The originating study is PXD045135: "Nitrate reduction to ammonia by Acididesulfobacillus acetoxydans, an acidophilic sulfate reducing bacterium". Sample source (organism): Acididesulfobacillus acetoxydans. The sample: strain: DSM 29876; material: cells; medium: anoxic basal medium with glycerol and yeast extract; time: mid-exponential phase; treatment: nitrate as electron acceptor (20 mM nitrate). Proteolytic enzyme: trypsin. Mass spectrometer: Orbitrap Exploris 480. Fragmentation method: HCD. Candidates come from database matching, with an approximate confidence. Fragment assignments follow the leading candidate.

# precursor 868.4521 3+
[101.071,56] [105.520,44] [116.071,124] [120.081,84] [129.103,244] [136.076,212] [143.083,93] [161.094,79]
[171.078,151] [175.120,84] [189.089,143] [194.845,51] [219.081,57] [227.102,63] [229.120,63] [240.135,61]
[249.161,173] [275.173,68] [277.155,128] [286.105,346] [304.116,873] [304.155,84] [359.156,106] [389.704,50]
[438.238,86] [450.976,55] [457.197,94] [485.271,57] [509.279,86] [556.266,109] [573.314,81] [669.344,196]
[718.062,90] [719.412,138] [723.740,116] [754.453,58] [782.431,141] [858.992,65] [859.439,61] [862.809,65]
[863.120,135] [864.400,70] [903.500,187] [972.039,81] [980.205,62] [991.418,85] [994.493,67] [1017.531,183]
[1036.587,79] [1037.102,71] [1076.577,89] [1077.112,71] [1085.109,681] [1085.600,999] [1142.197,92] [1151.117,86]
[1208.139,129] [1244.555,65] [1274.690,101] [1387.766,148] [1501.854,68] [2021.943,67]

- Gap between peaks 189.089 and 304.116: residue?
  Measured gap 115.027 versus residue mass 115.027: a match to aspartate (D).

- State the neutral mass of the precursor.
  (m/z − 1.00728) × 3 = 2602.334 Da.

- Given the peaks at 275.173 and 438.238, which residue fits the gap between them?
  A gap of 163.065 fits tyrosine (Y), residue mass 163.063.

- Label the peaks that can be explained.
  * 275.173 = y3
* 438.238 = y4
* 509.279 = y5
* 719.412 = y7
* 903.500 = y9
* 1017.531 = y10
* 573.314 = y11²⁺
* 1274.690 = y12
* 1387.766 = y13
* 972.039 = y18²⁺
* 1036.587 = y19²⁺
* 1085.109 = y20²⁺
* 1208.139 = y22²⁺
* 189.089 = b2
* 304.116 = b3
* 129.103 = y1-H2O
* 1076.577 = y20-NH3²⁺
* 171.078 = b2-H2O
* 286.105 = b3-H2O
* 161.094 = a2
* 227.102 = int(PE)
* 229.120 = int(EV)
* 457.197 = int(PETE)
* 485.271 = int(IEKN)
* 556.266 = int(PETEV)
* 136.076 = imm. Y

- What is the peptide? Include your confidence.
  1) STDMPETEVLIIEKNPSPLAYGAK, probability 99%

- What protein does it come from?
  Aldehyde oxidase and xanthine dehydrogenase, a/b hammerhead domain protein (DEACI_0286, A0A8S0WR06), residues 788 to 811.

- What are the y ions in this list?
  y3, y4, y5, y7, y9, y10, y11, y12, y13, y18, y19, y20 and y22.